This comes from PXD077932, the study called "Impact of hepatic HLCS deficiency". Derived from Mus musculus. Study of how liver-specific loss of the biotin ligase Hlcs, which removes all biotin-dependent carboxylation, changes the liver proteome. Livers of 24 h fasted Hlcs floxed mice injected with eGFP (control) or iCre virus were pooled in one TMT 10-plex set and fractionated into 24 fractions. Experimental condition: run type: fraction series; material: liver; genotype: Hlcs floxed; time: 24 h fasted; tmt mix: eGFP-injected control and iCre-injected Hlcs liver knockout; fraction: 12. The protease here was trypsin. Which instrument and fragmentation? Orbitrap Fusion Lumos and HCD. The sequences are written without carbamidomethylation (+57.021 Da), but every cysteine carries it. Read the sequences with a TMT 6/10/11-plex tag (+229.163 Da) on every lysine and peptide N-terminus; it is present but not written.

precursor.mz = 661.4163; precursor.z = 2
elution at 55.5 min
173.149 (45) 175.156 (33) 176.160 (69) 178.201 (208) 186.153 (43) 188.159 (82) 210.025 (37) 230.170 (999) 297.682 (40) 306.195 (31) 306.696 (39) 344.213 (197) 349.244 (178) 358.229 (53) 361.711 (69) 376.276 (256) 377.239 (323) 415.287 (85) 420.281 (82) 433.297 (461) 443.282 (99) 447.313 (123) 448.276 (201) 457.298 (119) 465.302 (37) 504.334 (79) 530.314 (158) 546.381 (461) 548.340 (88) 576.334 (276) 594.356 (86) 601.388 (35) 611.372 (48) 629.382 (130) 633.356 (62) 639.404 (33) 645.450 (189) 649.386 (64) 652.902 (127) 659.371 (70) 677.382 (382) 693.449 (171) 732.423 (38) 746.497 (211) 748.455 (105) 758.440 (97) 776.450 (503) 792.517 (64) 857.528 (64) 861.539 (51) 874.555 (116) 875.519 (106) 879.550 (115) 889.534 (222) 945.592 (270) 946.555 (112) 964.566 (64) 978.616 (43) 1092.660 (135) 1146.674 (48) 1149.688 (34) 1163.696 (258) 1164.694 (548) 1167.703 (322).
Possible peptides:
* NVSVFVAK	almost certain, 98%
Precursor error: +0.7 ppm; Explained intensity: 41%; Bonds covered: 7 of 7; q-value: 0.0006; Protein's organism: Mus musculus; Neutral mass: 1320.818 Da
Explained peaks:
230.170  whole tag
776.450  b5
546.381  y3
376.276  y1
344.213  b1
693.449  y4
530.314  b3
629.382  b4
652.902  prec-NH3++
447.313  y2
879.550  y6
946.555  b7
875.519  b6
748.455  a5
443.282  b2
758.440  b5-H2O
415.287  a2
792.517  y5
861.539  y6-H2O
611.372  b4-H2O
978.616  y7
601.388  a4
Looks chimeric with: FAQTVIGK, 2+, precursor 661.42. Ions: y2 433.297, b2 448.276, b3 576.334, y4 645.450, b4 677.382, y5 746.497, y6 874.555, b6 889.534, y7 945.592